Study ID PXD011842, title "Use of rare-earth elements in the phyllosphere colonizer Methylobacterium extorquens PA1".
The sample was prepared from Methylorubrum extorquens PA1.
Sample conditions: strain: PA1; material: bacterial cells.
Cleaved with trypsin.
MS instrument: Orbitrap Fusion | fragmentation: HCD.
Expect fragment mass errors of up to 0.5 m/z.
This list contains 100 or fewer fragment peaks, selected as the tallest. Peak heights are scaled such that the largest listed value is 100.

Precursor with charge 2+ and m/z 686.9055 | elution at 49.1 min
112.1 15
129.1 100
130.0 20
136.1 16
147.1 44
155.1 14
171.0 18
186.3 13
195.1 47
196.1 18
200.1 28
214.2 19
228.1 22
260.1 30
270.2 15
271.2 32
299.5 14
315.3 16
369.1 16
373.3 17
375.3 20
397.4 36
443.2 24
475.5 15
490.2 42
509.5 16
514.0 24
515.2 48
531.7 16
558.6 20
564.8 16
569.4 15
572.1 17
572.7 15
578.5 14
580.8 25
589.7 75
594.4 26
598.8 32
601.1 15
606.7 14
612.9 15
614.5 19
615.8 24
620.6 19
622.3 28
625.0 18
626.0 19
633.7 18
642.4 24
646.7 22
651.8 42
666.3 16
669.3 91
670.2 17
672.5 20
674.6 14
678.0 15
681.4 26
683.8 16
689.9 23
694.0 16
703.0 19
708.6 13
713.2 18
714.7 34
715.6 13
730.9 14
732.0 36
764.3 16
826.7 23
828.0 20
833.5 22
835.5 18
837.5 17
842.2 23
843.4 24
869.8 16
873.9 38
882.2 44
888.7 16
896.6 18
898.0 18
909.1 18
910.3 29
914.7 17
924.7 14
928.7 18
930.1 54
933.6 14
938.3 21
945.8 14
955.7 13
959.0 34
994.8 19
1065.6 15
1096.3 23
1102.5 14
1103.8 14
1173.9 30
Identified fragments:
147.1,y1 +K
260.1,y2 +I
375.3,y3 +D
490.2,y4 +D
1102.5,y10
651.8,y12++ +KA
200.1,b2 +AK
271.2,b3 +A
129.1,y1-H2O
678.0,precursor-H2O++
Hits:
* AKASTLIVVDDIK | very strong
PTMs: none; Precursor mass error: -0.6 ppm; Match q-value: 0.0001; Precursor neutral mass: 1371.796 Da